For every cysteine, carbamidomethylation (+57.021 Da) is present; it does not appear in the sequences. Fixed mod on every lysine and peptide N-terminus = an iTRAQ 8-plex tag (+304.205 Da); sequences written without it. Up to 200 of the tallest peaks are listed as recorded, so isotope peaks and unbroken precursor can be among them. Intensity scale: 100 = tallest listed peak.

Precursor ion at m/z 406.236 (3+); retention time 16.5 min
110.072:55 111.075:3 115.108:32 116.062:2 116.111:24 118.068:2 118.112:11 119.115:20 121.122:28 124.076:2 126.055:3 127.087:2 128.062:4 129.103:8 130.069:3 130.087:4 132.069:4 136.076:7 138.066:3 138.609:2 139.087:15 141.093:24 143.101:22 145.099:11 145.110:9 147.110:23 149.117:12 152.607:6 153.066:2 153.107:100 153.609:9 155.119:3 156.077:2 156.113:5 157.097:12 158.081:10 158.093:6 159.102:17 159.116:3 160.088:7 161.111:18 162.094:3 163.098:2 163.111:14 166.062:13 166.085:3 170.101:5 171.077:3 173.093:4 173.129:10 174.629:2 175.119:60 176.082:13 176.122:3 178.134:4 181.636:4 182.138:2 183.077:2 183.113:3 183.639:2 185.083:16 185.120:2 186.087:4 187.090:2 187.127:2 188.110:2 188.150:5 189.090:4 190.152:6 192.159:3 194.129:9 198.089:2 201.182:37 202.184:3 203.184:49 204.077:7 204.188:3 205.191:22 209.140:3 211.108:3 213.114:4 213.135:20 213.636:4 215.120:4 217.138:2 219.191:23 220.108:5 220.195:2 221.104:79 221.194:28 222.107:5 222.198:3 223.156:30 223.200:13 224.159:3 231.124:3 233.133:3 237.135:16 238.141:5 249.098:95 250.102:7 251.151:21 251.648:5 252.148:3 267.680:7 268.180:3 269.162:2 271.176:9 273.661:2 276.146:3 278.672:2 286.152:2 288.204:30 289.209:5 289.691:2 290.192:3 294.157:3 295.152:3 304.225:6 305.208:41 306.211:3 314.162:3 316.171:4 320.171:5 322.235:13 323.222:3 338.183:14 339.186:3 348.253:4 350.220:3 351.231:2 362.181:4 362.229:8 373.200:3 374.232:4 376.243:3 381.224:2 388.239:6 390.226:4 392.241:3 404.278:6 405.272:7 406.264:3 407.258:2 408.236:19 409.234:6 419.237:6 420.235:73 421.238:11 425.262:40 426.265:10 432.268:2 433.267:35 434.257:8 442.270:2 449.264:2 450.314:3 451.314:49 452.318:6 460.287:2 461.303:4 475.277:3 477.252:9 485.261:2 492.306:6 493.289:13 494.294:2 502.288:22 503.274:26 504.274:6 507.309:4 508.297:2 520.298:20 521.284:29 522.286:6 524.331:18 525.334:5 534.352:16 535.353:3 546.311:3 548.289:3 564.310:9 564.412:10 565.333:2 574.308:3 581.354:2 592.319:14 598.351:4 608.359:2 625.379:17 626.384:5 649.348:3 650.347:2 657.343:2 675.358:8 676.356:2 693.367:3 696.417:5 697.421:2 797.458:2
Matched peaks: y1 +R at 175.119; y2 +I at 288.204; y3 +H at 425.262; y3^2 at 213.135; y4 +V at 524.331; y5 +T at 625.379; y6 +A at 696.417; y7 +T at 797.458; b2 +DT at 521.284; b4 +AT at 693.367; y1-NH3 at 158.093; y2-NH3 at 271.176; y3-NH3 at 408.236; y4-NH3 at 507.309; y5-NH3 at 608.359; b2-H2O at 503.274; b4-H2O at 675.358; a1 at 392.241; a2 at 493.289; TVH-H2O internal at 320.171; TVH internal at 338.183; VHI internal at 350.220; immonium H at 110.072; reporter ion at 115.108; reporter ion at 116.111; reporter ion at 118.112; reporter ion at 119.115; reporter ion at 121.122; immonium H+i at 111.075; y1+i at 176.122; y3^2+i at 213.636; y2+i at 289.209; TVH internal+i at 339.186; y3+i at 426.265; a2+i at 494.294; b2-H2O+i at 504.274; b2+i at 522.286; y4+i at 525.334; y5+i at 626.384; b4-H2O+i at 676.356; y6+i at 697.421
Possible identities:
* DTATVHIR - confident, 99%
Elemental formula: C45[13C]7H89N16[15N]O16; Calculated monoisotopic mass: 1215.6878 Da; Intensity explained: 27%; Bonds covered: 7 of 7; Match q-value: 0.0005

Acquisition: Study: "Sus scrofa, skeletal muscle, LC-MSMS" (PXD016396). Origin (species): Sus scrofa domesticus. Conditions of this sample: run type: fraction series; strain: Duroc x Landrace x Large White crossbred; material: longissimus dorsi skeletal muscle; multiplexed diets: control (1.31% lysine), lysine deficiency (0.83% lysine), lysine rescue, pooled reference; fraction: 10. The peptides result from digestion with trypsin. MS2 spectra: HCD, acquired on Orbitrap Fusion.